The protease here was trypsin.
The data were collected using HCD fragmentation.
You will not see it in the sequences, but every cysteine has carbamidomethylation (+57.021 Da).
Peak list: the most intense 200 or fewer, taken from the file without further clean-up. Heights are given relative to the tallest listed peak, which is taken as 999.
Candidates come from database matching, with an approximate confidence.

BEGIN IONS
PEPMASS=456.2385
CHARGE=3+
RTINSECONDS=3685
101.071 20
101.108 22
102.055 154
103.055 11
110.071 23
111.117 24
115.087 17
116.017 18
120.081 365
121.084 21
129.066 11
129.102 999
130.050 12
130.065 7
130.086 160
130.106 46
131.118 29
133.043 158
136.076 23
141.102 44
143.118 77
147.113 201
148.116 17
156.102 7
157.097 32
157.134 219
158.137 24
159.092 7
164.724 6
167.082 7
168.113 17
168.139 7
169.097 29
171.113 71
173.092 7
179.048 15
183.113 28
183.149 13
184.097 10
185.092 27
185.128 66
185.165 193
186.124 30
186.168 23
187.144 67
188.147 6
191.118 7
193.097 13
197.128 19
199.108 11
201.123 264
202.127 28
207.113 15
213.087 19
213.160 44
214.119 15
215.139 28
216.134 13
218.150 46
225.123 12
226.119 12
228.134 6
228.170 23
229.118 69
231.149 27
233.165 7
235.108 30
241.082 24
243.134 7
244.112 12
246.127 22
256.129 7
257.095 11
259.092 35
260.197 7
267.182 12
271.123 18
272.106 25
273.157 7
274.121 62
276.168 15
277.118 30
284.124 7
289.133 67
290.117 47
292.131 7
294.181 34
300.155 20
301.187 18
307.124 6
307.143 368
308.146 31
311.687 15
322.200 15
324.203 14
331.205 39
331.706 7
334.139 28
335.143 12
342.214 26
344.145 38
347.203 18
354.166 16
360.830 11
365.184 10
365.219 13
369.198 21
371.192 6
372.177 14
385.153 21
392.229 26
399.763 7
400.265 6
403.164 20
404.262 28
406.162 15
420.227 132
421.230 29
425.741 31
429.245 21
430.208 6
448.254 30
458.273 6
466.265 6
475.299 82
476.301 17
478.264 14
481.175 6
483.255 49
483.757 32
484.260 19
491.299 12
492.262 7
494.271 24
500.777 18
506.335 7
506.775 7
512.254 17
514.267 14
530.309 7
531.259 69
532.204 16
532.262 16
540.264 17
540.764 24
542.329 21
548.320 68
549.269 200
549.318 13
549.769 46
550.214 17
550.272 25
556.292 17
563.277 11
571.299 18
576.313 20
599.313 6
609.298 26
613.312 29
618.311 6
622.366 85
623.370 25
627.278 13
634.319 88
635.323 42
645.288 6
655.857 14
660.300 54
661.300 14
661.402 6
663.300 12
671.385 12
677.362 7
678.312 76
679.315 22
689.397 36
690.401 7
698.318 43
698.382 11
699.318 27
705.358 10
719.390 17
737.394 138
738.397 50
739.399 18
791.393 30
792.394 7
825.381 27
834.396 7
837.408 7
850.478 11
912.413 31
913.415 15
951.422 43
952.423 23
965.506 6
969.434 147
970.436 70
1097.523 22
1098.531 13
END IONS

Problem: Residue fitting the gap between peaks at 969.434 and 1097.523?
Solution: The residue mass of lysine (K) is 128.095, which matches the gap of 128.089.

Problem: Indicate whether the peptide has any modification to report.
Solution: Modifications to report: none.

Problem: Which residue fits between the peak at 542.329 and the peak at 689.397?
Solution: Delta = 147.068; match: phenylalanine (F) (residue mass 147.068).

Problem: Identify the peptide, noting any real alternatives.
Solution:
- IGVKGSFEELCK | 99%

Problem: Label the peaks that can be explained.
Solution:
mz,ion
147.113,y1
307.143,y2
420.227,y3
549.269,y4
678.312,y5
825.381,y6
912.413,y7
969.434,y8
1097.523,y9
171.113,b2
542.329,b6
689.397,b7
129.102,y1-H2O
130.086,y1-NH3
289.133,y2-H2O
290.117,y2-NH3
531.259,y4-H2O
660.300,y5-H2O
951.422,y8-H2O
540.264,y9-H2O(2+)
618.311,y11-H2O(2+)
671.385,b7-H2O
143.118,a2
661.402,a7
273.157,int(KGS)
292.131,int(GSF)
342.214,int(GVKG)
354.166,int(EEL-H2O)
372.177,int(EEL)
385.153,int(ELC-H2O)
403.164,int(ELC)
406.162,int(FEE)
532.204,int(EELC)
101.108,immonium K
102.055,immonium E
120.081,immonium F
133.043,immonium C(cam)
121.084,immonium F 13C
148.116,y1 13C
308.146,y2 13C
421.230,y3 13C
532.262,y4-H2O 13C
661.300,y5-H2O 13C
679.315,y5 13C
690.401,b7 13C
913.415,y7 13C
952.423,y8-H2O 13C
970.436,y8 13C
1098.531,y9 13C

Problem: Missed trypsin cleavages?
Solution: 1 missed, following K4.

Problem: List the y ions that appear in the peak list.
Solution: y1, y2, y3, y4, y5, y6, y7, y8 and y9.